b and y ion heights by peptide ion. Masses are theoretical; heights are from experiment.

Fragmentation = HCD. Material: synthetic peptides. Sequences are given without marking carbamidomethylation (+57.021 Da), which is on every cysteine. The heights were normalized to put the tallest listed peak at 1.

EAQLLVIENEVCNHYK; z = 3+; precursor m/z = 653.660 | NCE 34
147.113|0.193 = y1 / 201.087|0.106 = b2 / 310.176|0.306 = y2 / 329.146|0.406 = b3
361.158|0.029 = y5 2+ / 410.692|0.030 = y6 2+ / 442.230|0.132 = b4 / 447.235|0.280 = y3
532.235|0.214 = y8 2+ / 555.314|0.044 = b5 / 561.278|0.305 = y4 / 596.756|0.321 = y9 2+
653.298|0.632 = y10 2+ / 702.832|0.332 = y11 2+ / 721.309|0.841 = y5 / 759.375|0.177 = y12 2+
820.377|0.711 = y6 / 949.420|0.291 = y7 / 1063.463|0.843 = y8 / 1192.505|1.000 = y9
1305.589|0.563 = y10 / 1404.658|0.159 = y11

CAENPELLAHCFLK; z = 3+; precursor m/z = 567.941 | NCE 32
147.113|0.285 = y1 / 232.075|0.378 = b2 / 260.197|0.135 = y2 / 352.681|0.156 = y5 2+
361.118|0.257 = b3 / 388.200|0.130 = y6 2+ / 407.265|0.065 = y3 / 475.161|0.292 = b4
501.284|0.135 = y8 2+ / 567.296|0.713 = y4 / 614.331|1.000 = y10 2+ / 671.353|0.169 = y11 2+
701.256|0.189 = b6 / 704.355|0.438 = y5 / 735.874|0.145 = y12 2+ / 771.393|0.062 = y13 2+
775.392|0.696 = y6 / 888.476|0.521 = y7 / 1001.560|0.400 = y8 / 1130.603|0.135 = y9
1227.655|0.167 = y10

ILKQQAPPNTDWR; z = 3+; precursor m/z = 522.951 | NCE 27
175.119|0.025 = y1 / 227.175|0.096 = b2 / 306.197|0.027 = b5 2+ / 341.716|0.084 = b6 2+
355.270|0.007 = b3 / 361.198|0.348 = y2 / 390.242|0.073 = b7 2+ / 394.688|0.075 = y6 2+
438.769|0.014 = b8 2+ / 443.214|1.000 = y7 2+ / 476.225|0.027 = y3 / 478.733|0.016 = y8 2+
483.329|0.020 = b4 / 546.314|0.010 = b10 2+ / 577.273|0.061 = y4 / 603.828|0.005 = b11 2+
606.791|0.013 = y10 2+ / 611.388|0.039 = b5 / 670.839|0.352 = y11 2+ / 682.425|0.257 = b6
691.316|0.100 = y5 / 727.381|0.137 = y12 2+ / 779.477|0.011 = b7 / 788.369|0.505 = y6
885.421|0.381 = y7 / 956.458|0.020 = y8 / 1084.517|0.014 = y9

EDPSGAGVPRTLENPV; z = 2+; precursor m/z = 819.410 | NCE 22
215.139|0.677 = y2 / 245.077|0.027 = b2 / 329.182|0.141 = y3 / 342.130|0.008 = b3
429.162|0.028 = b4 / 458.225|0.023 = y4 / 486.183|0.028 = b5 / 557.220|0.165 = b6
571.309|0.007 = y5 / 590.801|0.023 = b12 2+ / 605.333|0.007 = y12 2+ / 614.242|0.054 = b7
648.849|0.003 = y13 2+ / 655.323|0.011 = b13 2+ / 672.356|0.010 = y6 / 697.375|1.000 = y14 2+
712.344|0.136 = b14 2+ / 713.310|0.403 = b8 / 754.889|0.023 = y15 2+ / 760.871|0.071 = b15 2+
828.457|0.012 = y7 / 925.510|0.625 = y8 / 966.464|0.007 = b10 / 1024.579|0.039 = y9
1067.512|0.008 = b11 / 1081.600|0.205 = y10 / 1152.637|0.035 = y11 / 1180.596|0.037 = b12
1209.659|0.058 = y12 / 1296.691|0.022 = y13 / 1309.638|0.071 = b13 / 1393.743|0.013 = y14
1423.681|0.198 = b14

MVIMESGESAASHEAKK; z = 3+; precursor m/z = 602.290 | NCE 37
147.113|0.290 = y1 / 231.116|1.000 = b2 / 275.208|0.104 = y2 / 344.200|0.209 = b3
346.245|0.161 = y3 / 464.746|0.152 = y9 2+ / 475.287|0.153 = y4 / 557.778|0.100 = y11 2+
601.294|0.385 = y12 2+ / 612.346|0.215 = y5 / 665.815|0.229 = y13 2+ / 699.378|0.403 = y6
731.336|0.284 = y14 2+ / 770.416|0.417 = y7 / 787.878|0.121 = y15 2+ / 841.453|0.285 = y8
928.485|0.543 = y9 / 1057.527|0.132 = y10 / 1114.549|0.278 = y11 / 1201.581|0.532 = y12
1330.623|0.214 = y13 / 1461.664|0.048 = y14

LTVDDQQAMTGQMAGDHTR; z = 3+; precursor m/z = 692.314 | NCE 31
175.119|0.163 = y1 / 207.116|0.035 = y3 2+ / 215.139|0.688 = b2 / 276.167|0.181 = y2
293.141|0.046 = y5 2+ / 328.659|0.126 = y6 2+ / 394.179|0.096 = y7 2+ / 413.226|0.639 = y3
429.234|0.071 = b4 / 486.719|0.126 = y9 2+ / 528.253|0.144 = y4 / 537.243|0.208 = y10 2+
544.261|0.062 = b5 / 585.274|0.729 = y5 / 602.763|0.160 = y11 2+ / 638.282|0.240 = y12 2+
656.311|1.000 = y6 / 672.320|0.054 = b6 / 702.311|0.167 = y13 2+ / 766.341|0.089 = y14 2+
787.352|0.689 = y7 / 800.378|0.078 = b7 / 823.854|0.151 = y15 2+ / 871.416|0.137 = b8
881.368|0.434 = y16 2+ / 915.410|0.196 = y8 / 930.902|0.334 = y17 2+ / 972.432|0.772 = y9
981.426|0.199 = y18 2+ / 1002.456|0.030 = b9 / 1073.479|0.799 = y10 / 1204.520|0.501 = y11
1275.557|0.334 = y12 / 1403.615|0.063 = y13

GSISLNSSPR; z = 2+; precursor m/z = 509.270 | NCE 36
145.061|0.045 = b2 / 175.119|0.047 = y1 / 258.145|0.039 = b3 / 272.172|0.096 = y2
345.177|0.055 = b4 / 359.204|0.078 = y3 / 446.236|0.185 = y4 / 458.261|0.003 = b5
560.279|0.583 = y5 / 673.363|0.377 = y6 / 760.395|1.000 = y7 / 873.479|0.062 = y8

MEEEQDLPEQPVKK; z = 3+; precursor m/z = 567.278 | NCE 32
147.113|0.098 = y1 / 236.168|0.014 = y4 2+ / 261.090|0.209 = b2 / 275.208|0.082 = y2
374.276|0.012 = y3 / 390.133|0.095 = b3 / 413.245|0.409 = y7 2+ / 469.787|0.066 = y8 2+
471.329|0.331 = y4 / 519.176|0.089 = b4 / 527.301|0.012 = y9 2+ / 591.330|0.044 = y10 2+
599.388|0.070 = y5 / 647.234|0.049 = b5 / 655.851|0.050 = y11 2+ / 720.372|0.108 = y12 2+
728.430|0.097 = y6 / 762.261|0.247 = b6 / 784.894|0.113 = y13 2+ / 825.483|1.000 = y7
875.345|0.027 = b7 / 938.567|0.083 = y8 / 1053.594|0.079 = y9 / 1181.652|0.023 = y10

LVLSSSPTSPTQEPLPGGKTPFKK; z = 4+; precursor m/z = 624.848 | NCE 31
147.113|0.111 = y1 / 213.160|1.000 = b2 / 275.208|0.038 = y2 / 326.244|0.144 = b3
390.573|0.029 = y11 3+ / 413.276|0.071 = b4 / 431.761|0.015 = y8 2+ / 480.287|0.977 = y9 2+
500.308|0.022 = b5 / 509.956|0.014 = y14 3+ / 519.329|0.112 = y4 / 536.829|0.030 = y10 2+
542.307|0.776 = y15 3+ / 571.317|0.146 = y16 3+ / 585.356|0.415 = y11 2+ / 587.340|0.107 = b6
620.377|0.056 = y5 / 637.351|0.215 = y18 3+ / 649.877|0.136 = y12 2+ / 666.362|0.131 = y19 3+
713.906|0.158 = y13 2+ / 762.078|0.022 = y22 3+ / 764.430|0.220 = y14 2+ / 785.440|0.040 = b8
812.956|0.670 = y15 2+ / 856.473|0.222 = y16 2+ / 862.515|0.059 = y8 / 872.472|0.035 = b9
906.996|0.063 = y17 2+ / 955.523|0.176 = y18 2+ / 959.567|0.456 = y9 / 999.039|0.037 = y19 2+
1042.555|0.049 = y20 2+ / 1072.651|0.016 = y10 / 1086.071|0.034 = y21 2+ / 1169.704|0.164 = y11
1298.747|0.022 = y12

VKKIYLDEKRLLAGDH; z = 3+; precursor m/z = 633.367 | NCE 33
156.077|1.000 = y1 / 228.171|0.208 = b2 / 271.104|0.097 = y2 / 328.125|0.146 = y3
356.266|0.065 = b3 / 391.219|0.012 = y7 2+ / 399.162|0.161 = y4 / 455.267|0.130 = y8 2+
469.350|0.106 = b4 / 512.246|0.051 = y5 / 519.788|0.147 = y9 2+ / 577.302|0.088 = y10 2+
625.330|0.062 = y6 / 632.413|0.016 = b5 / 633.844|0.182 = y11 2+ / 637.385|0.014 = b10 2+
715.375|0.564 = y12 2+ / 771.917|0.444 = y13 2+ / 781.432|0.039 = y7 / 835.965|0.380 = y14 2+
860.524|0.011 = b7 / 872.012|0.045 = b15 2+ / 900.012|0.031 = y15 2+ / 909.526|0.052 = y8
989.567|0.009 = b8 / 1038.569|0.061 = y9 / 1153.596|0.088 = y10 / 1266.680|0.063 = y11
1273.763|0.016 = b10 / 1429.743|0.059 = y12 / 1542.828|0.011 = y13

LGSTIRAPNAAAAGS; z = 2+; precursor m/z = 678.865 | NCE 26
106.050|0.027 = y1 / 163.071|0.096 = y2 / 171.113|0.028 = b2 / 234.108|0.110 = y3
258.145|0.013 = b3 / 305.146|0.136 = y4 / 359.193|0.022 = b4 / 376.183|0.062 = y5
447.220|0.010 = y6 / 455.759|0.023 = b9 2+ / 472.277|0.013 = b5 / 491.277|0.167 = b10 2+
526.796|0.549 = b11 2+ / 550.296|0.009 = y12 2+ / 562.315|1.000 = b12 2+ / 593.812|0.015 = y13 2+
597.833|0.517 = b13 2+ / 626.344|0.312 = b14 2+ / 628.378|0.089 = b6 / 658.315|0.139 = y8
699.415|0.166 = b7 / 729.353|0.064 = y9 / 796.468|0.013 = b8 / 885.454|0.081 = y10
910.510|0.056 = b9 / 981.548|0.135 = b10 / 998.538|0.035 = y11 / 1052.585|0.261 = b11
1099.585|0.011 = y12 / 1123.622|0.253 = b12 / 1186.617|0.011 = y13 / 1194.659|0.058 = b13